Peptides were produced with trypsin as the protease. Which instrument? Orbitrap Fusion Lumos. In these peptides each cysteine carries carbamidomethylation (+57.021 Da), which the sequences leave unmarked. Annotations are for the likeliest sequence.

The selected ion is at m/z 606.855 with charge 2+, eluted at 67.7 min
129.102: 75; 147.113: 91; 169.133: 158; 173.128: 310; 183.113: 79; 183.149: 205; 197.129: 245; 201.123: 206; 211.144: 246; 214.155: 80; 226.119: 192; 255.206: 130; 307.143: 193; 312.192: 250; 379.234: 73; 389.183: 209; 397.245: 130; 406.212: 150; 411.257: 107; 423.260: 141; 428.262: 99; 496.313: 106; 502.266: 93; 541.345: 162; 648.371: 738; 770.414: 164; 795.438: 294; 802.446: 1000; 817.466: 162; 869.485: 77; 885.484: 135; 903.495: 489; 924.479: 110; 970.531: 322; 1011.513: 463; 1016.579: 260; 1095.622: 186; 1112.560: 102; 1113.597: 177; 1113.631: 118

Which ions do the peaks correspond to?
[(147.113, "y1 +K"), (307.143, "y2 +C"), (406.212, "y3 +V"), (802.446, "y7"), (903.495, "y8 +T"), (1016.579, "y9 +L"), (1113.631, "y10 +P"), (197.129, "b2 +VP"), (411.257, "b4 +LT"), (129.102, "y1-H2O"), (389.183, "y3-NH3"), (885.484, "y8-H2O"), (1095.622, "y10-H2O"), (169.133, "a2"), (312.192, "int(PLT)"), (397.245, "int(PVTV)"), (496.313, "int(PVTVV)")]

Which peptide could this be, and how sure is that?
VPLTPVTVVCK (prob. 99%)

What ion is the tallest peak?
The peak at m/z 802.446 comes from y7, that is, the last 7 residues (PVTVVCK), charge 1+.

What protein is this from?
Uncharacterized protein (g.4972, A0A1B6FLB9, Cuerna arida), residues 109 to 119.

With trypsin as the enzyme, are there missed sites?
Missed sites: 0.